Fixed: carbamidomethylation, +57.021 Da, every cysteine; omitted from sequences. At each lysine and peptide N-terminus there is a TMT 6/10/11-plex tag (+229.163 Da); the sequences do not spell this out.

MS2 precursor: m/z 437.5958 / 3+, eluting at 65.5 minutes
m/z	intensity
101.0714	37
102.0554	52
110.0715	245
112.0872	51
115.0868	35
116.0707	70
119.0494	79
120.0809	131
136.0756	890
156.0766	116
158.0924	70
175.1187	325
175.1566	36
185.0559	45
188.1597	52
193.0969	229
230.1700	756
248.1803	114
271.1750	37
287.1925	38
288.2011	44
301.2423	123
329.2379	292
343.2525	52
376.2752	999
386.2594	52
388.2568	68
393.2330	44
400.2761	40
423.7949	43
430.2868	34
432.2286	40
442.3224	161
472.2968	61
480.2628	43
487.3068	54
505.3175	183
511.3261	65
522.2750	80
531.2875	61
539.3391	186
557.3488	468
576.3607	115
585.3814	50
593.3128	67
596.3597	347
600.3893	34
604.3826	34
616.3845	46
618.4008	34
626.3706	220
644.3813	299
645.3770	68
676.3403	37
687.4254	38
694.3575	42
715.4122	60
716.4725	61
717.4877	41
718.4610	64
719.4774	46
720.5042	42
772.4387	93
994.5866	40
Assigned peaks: y1+ +K at 376.2752; y2+ +Y at 539.3391; y3+ +G at 596.3597; b1+ +V at 329.2379; b2+ +I at 442.3224; b3+ +D at 557.3488; b4+ +S at 644.3813; b5+ +A at 715.4122; b6+ +G at 772.4387; b4-H2O+ at 626.3706; a1+ at 301.2423; a4+ at 616.3845; a5+ at 687.4254; immonium Y at 136.0756; tag ion at 230.1700
Ranking:
1. VIDSAGYK - very strong
Modified residues: only the fixed ones; Molecular formula: C54[13C]8H101N11[15N]2O17; Calculated mass: 1309.7647 Da; Mass error: +0.6 ppm; Bonds covered: 7 of 7; Measured neutral mass: 1309.766 Da; Residues whose order the peaks leave open: none

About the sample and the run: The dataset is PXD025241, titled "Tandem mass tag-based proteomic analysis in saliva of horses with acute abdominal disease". Sample organism: Equus caballus. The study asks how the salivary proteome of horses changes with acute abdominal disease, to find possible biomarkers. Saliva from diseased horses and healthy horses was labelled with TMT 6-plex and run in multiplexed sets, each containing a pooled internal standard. Experimental condition: material: saliva; mixed conditions: acute abdominal disease and healthy horses with pooled internal standard. The enzyme used for digestion was trypsin. Source instrument: Q Exactive Plus.